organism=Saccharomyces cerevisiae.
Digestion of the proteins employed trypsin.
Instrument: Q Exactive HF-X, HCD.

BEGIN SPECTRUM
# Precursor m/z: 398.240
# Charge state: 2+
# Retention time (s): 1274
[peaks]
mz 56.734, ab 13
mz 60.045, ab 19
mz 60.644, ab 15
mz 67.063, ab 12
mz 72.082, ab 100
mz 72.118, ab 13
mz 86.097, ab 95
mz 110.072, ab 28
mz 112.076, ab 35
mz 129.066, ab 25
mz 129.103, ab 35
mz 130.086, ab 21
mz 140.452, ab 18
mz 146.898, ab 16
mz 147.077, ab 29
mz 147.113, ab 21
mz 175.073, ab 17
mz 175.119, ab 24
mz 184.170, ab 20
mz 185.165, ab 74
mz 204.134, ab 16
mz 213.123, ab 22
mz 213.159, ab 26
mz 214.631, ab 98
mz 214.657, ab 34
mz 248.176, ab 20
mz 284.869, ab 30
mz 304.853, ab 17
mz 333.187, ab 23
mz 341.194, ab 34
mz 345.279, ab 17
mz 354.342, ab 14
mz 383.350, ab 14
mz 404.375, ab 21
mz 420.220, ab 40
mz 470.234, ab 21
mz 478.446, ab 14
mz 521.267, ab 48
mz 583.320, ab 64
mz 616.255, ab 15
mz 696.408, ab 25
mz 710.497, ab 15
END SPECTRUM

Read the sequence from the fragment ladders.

The precursor m/z of 398.240 at charge 2+ translates to a neutral mass of 794.465 Da.

y ions in order from the C-terminus, measured from water plus a proton (19.018):
y1 147.113: +128.095 = K
y2 204.134: +57.021 = G
y3 341.194: +137.060 = H
y4 470.234: +129.040 = E
y5 583.320: +113.086 = L/I
y6 696.408: +113.088 = L/I
Subtracting the last y ion from MH+: 99.06 = V

Matched to VLLEHGK, 794.465 Da calc. Caveat: nothing in these steps tells L from I.

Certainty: 0.99
Ions assigned:
- 72.082: Imm-V
- 86.097: Imm-L/I
- 110.072: Imm-H
- 129.103: y_1-H2O
- 130.086: y_1-NH3
- 147.113: y_1
- 185.165: a_2
- 204.134: y_2
- 213.159: b_2
- 341.194: y_3
- 470.234: y_4
- 583.320: y_5
- 696.408: y_6